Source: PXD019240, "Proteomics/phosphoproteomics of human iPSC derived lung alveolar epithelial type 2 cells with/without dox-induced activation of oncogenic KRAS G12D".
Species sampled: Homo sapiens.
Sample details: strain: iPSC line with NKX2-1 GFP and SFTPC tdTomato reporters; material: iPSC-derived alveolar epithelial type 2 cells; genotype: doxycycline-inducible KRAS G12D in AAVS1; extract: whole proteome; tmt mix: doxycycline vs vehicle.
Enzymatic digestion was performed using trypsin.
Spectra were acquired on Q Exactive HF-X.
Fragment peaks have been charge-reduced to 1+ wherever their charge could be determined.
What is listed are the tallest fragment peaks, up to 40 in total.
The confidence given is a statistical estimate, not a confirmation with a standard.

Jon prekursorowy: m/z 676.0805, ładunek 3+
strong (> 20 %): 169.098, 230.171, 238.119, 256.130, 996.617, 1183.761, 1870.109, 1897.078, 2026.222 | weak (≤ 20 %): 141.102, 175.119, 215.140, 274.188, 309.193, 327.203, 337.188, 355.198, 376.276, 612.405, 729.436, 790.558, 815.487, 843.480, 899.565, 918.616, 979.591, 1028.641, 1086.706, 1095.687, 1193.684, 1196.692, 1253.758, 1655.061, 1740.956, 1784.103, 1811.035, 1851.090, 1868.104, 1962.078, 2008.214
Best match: EIEK[TMT6plex]NPPAQGK[TMT6plex]K[TMT6plex]
Certainty: 99%
Mods: a TMT 6/10/11-plex tag on K4, a TMT 6/10/11-plex tag on K11 and a TMT 6/10/11-plex tag on K12; Precursor error: +0.3 ppm; Intensity explained: 35%; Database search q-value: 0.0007; Protein: RNA-binding protein 12 (RBM12, Q9NTZ6)
Identified fragments:
  215.140 a2+
  230.171 intact tag
  376.276 y1+
  729.436 b4+
  790.558 y3+
  815.487 a5+
  843.480 b5+
  918.616 y4+
  1086.706 y6+
  1183.761 y7+
  1655.061 y9+
  1784.103 y10+
  2026.222 parent+